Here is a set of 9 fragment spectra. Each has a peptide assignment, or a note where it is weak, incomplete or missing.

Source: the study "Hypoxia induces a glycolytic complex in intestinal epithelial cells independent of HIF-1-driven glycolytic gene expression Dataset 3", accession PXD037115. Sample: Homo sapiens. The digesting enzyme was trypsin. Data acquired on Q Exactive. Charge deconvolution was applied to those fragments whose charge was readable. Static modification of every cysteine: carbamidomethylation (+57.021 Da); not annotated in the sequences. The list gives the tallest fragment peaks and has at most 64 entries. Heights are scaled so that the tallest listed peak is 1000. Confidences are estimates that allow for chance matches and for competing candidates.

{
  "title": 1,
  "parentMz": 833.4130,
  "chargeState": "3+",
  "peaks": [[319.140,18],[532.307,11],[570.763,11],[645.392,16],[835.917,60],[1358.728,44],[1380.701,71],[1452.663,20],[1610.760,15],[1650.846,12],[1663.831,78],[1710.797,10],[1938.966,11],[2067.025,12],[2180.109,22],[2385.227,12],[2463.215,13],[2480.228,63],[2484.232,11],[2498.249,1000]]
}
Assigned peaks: 319.140 = b3 | 532.307 = y5 | 570.763 = b10++ | 645.392 = y6 | 1358.728 = y13 | 1452.663 = b13 | 1610.760 = y15 | 1938.966 = y18 | 2067.025 = y19 | 2180.109 = y20 | 2498.249 = parent
Candidate: NGFIQSLKDDPSQSTNVLGEAKK + a sodium ion in place of a proton (+21.982 Da) (site open)
Conf.: 40%
Close rivals: anything else (60%)

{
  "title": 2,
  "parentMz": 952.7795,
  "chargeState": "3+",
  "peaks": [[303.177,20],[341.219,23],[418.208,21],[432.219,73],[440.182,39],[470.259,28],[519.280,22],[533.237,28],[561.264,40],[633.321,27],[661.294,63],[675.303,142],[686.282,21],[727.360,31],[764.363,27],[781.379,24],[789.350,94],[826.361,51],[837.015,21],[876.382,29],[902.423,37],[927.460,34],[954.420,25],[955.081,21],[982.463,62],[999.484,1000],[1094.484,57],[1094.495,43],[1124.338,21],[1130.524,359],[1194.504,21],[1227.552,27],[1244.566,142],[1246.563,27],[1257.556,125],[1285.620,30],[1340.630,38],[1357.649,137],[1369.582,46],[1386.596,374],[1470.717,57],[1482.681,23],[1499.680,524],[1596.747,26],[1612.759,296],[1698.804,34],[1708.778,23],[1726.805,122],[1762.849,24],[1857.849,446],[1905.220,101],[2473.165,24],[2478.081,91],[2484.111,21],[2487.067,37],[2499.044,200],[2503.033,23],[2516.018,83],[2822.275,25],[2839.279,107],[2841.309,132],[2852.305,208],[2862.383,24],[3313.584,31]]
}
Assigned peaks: 303.177 = y2 | 341.219 = int ILN | 418.208 = b3 | 432.219 = y3 | 440.182 = int FYE | 470.259 = int EILN | 519.280 = int YEIL | 533.237 = b4 | 561.264 = y4 | 661.294 = b5 | 675.303 = y5 | 727.360 = y12-NH3++ | 789.350 = b6 | 876.382 = b7 | 902.423 = y7 | 982.463 = y8-NH3 | 999.484 = y8 | 1094.495 = b9 | 1130.524 = y9 | 1227.552 = y10-NH3 | 1244.566 = y10 | 1257.556 = b10 | 1340.630 = y11-NH3 | 1357.649 = y11 | 1386.596 = b11 | 1499.680 = b12 | 1612.759 = b13 | 1698.804 = a14 | 1708.778 = b14-H2O | 1726.805 = b14 | 1762.849 = y14 | 1857.849 = b15
Candidate: [Formyl]-FNKDQQSAFYEILNMPNLNEEQR
Conf.: 65%
Close rivals: anything else (35%)

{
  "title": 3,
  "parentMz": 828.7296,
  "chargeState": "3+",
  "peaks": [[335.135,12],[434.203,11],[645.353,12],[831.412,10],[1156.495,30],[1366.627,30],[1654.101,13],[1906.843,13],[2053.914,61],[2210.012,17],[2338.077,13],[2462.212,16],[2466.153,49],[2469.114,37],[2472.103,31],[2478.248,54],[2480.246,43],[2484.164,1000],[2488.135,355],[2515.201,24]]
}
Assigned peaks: 645.353 = y6 | 1156.495 = b10 | 2210.012 = b21 | 2338.077 = b22 | 2484.164 = parent
Candidate: NGFIQSLKDDPSQSANVLGEAQK + a calcium ion in place of two protons (+37.947 Da) (site open)
Conf.: 40%
Close rivals: anything else (60%)

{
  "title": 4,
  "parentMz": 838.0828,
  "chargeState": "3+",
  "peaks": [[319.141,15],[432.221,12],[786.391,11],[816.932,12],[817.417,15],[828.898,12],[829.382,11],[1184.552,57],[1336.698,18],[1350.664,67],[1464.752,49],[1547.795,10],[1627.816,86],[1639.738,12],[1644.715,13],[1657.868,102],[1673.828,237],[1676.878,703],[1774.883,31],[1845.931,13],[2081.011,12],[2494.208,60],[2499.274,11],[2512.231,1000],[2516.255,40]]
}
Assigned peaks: 319.141 = b3 | 432.221 = b4 | 2081.011 = y19 | 2512.231 = parent
Candidate: NGFIQSLKDDPSQSANLLAEAKK plus a potassium ion in place of a proton (+37.956 Da), site not determined
Conf.: 40%
Close rivals: anything else (60%)

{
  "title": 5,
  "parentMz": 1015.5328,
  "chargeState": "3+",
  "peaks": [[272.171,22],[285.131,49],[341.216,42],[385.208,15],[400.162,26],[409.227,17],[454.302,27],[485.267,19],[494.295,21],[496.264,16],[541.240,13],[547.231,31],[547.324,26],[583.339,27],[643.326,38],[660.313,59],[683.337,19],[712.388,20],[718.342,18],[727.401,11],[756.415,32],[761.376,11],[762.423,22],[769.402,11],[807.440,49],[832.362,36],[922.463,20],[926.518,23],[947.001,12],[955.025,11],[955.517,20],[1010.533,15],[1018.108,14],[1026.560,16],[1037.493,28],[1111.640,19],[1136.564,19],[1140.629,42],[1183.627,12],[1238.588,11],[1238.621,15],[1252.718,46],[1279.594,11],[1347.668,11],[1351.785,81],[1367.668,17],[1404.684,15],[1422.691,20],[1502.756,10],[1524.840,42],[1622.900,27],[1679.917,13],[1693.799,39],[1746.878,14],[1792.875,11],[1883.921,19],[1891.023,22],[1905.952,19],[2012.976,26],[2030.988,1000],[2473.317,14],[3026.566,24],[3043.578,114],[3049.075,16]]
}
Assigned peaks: 341.216 = b3 | 385.208 = int LVGD | 454.302 = b4 | 547.324 = y5 | 583.339 = b5 | 683.337 = y12++ | 712.388 = b6 | 761.376 = y14++ | 762.423 = b14++ | 769.402 = b7 | 807.440 = y7 | 922.463 = y8 | 955.025 = b18++ | 1026.560 = b9 | 1037.493 = y9 | 1136.564 = y10 | 1252.718 = b11 | 1347.668 = y12-H2O | 1351.785 = b12 | 1404.684 = y13-H2O | 1422.691 = y13 | 1622.900 = b15 | 1679.917 = b16 | 1693.799 = y16 | 1792.875 = y17 | 1891.023 = b18-H2O | 1905.952 = y18
Candidate: NIILEEGKEILVGDVGQTVDDPYAT[Dehydrated]FVK
Conf.: 55%
Close rivals: anything else (45%)

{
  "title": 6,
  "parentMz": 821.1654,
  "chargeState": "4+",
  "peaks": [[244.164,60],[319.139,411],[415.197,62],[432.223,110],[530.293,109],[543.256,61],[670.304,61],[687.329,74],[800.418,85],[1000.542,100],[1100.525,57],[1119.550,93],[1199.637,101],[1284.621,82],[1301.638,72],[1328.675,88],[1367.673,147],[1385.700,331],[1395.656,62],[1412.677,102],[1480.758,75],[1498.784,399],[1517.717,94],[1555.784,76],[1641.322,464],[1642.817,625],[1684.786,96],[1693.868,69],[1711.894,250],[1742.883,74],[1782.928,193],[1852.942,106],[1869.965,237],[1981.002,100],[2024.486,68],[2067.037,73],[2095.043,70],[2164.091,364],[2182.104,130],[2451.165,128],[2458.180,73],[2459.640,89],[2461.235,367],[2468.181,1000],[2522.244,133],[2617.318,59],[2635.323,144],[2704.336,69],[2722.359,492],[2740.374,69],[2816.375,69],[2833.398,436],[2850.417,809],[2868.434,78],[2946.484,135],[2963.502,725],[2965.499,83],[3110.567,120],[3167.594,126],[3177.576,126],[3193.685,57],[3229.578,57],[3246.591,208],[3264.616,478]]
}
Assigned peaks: 244.164 = y2 | 319.139 = b3 | 415.197 = b4-NH3 | 432.223 = b4 | 530.293 = y5 | 543.256 = b5-NH3 | 1000.542 = y9 | 1100.525 = b10 | 1199.637 = y11 | 1284.621 = b12 | 1328.675 = y12 | 1385.700 = y13 | 1395.656 = b13-NH3 | 1412.677 = b13 | 1498.784 = y14 | 1555.784 = y29++ | 1641.322 = parent++ | 1684.786 = b16 | 1711.894 = y16 | 1782.928 = y17 | 1852.942 = y18-NH3 | 1869.965 = y18 | 1981.002 = y19-NH3 | 2067.037 = y20-H2O | 2164.091 = y21-H2O | 2182.104 = y21 | 2522.244 = y24 | 2617.318 = y25-H2O | 2635.323 = y25 | 2704.336 = y26-H2O | 2722.359 = y26 | 2833.398 = y27-NH3 | 2850.417 = y27 | 2946.484 = y28-NH3 | 2963.502 = y28 | 3110.567 = y29 | 3167.594 = y30
Candidate: NGFIQSLKD[Dehydrated]DPSQSANVLGEAQKLNDSQAPK
Conf.: 30%
Close rivals: NGFIQSLKDD[Dehydrated]PSQSANVLGEAQKLNDSQAPK (30%); NGFIQS[Dehydrated]LKDDPSQSANVLGEAQKLNDSQAPK (20%); NGFIQSLKDDPS[Dehydrated]QSANVLGEAQKLNDSQAPK (5%)
From protein: Immunoglobulin G-binding protein A (spa, P38507) | Protein positions: 62-92 | Organism: Staphylococcus aureus

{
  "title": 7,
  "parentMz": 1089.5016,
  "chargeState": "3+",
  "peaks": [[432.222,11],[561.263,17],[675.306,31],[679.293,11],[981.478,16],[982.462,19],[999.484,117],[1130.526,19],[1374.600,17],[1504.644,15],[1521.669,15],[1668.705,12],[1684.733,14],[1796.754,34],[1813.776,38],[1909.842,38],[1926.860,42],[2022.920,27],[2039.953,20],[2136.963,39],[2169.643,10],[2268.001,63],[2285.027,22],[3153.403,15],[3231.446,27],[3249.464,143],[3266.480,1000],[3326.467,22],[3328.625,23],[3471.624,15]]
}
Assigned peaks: 432.222 = y3 | 561.263 = y4 | 675.306 = y5 | 679.293 = b12-NH3++ | 981.478 = y8-H2O | 982.462 = y16++ | 999.484 = y8 | 1130.526 = y9 | 1374.600 = b12 | 1504.644 = b13-NH3 | 1521.669 = b13 | 1684.733 = b14 | 1796.754 = b15-NH3 | 1813.776 = b15 | 1909.842 = b16-NH3 | 1926.860 = b16 | 2022.920 = b17-NH3 | 2039.953 = b17 | 2136.963 = b18 | 2268.001 = b19 | 3266.480 = parent
Candidate: ADNNFNKEQQNAFYEILN[Ammonia-loss]MPNLNEEQR
Conf.: 35%
Close rivals: anything else (65%)

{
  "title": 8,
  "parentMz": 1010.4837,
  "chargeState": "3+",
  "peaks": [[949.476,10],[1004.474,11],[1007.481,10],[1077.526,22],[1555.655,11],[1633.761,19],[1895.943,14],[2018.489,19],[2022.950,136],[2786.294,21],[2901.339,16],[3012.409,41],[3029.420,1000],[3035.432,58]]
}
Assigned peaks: 1004.474 = parent-H2O+++ | 1077.526 = y9 | 3029.420 = parent
Candidate: MLLADQGQSWKEEVVTVETWQEGSLK plus a potassium ion in place of a proton (+37.956 Da), site not determined
Conf.: 40%
Close rivals: anything else (60%)

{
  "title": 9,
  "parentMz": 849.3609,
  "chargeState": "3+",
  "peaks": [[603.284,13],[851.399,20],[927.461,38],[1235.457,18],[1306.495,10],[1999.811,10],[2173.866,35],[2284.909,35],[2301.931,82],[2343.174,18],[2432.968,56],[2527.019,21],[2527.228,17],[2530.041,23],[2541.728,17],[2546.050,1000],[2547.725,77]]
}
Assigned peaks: 1235.457 = b11 | 1306.495 = b12 | 1999.811 = y18 | 2173.866 = y20 | 2284.909 = y21-NH3 | 2301.931 = y21 | 2432.968 = y22 | 2546.050 = parent
Candidate: IMQSSSEVGYDAMAGDFVNMVEK with a potassium ion in place of a proton (+37.956 Da); the site is not settled
Conf.: 40%
Close rivals: anything else (60%)